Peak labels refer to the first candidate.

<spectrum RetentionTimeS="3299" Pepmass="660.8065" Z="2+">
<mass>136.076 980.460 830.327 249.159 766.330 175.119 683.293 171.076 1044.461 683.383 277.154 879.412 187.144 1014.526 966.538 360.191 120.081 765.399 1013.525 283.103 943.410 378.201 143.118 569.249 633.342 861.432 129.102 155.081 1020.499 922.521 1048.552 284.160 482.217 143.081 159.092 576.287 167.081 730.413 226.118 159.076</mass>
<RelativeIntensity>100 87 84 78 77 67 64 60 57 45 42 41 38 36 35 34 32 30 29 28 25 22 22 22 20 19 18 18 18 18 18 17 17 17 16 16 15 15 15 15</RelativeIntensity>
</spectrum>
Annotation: [(175.119, "y1 +R"), (482.217, "y3 +FC(cam)"), (569.249, "y4 +S"), (683.293, "y5 +N"), (830.327, "y6 +M(ox)"), (943.410, "y7 +I"), (1044.461, "y8 +T"), (277.154, "b2 +LY"), (378.201, "b3 +T"), (766.330, "y6-64"), (879.412, "y7-64"), (980.460, "y8-64"), (360.191, "b3-18"), (249.159, "a2"), (120.081, "F immonium"), (136.076, "Y immonium")]
Ranking:
* LYTIM(ox)NSFC(cam)R: 0.99
Molecular formula: C57H89N15O17S2 | Calculated monoisotopic mass: 1319.6002 Da | Matched intensity: 59% | Backbone bonds with an ion: 7 of 9 | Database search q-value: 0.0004 | Organism: Homo sapiens | Observed mass: 1319.598 Da | Residues whose order the peaks leave open: L1-Y2, F8-C9

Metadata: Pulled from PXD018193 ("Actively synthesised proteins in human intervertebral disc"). Species sampled: Homo sapiens. Recorded for this sample: material: annulus fibrosus; treatment: ex vivo explant culture with heavy arginine and lysine in hypoxia (1% oxygen); time: 7 days; medium: arginine- and lysine-free alpha-MEM with 10% dialysed FBS, Arg6 and Lys4. The peptides result from digestion with trypsin. Run on Orbitrap Fusion Lumos, fragmented with HCD.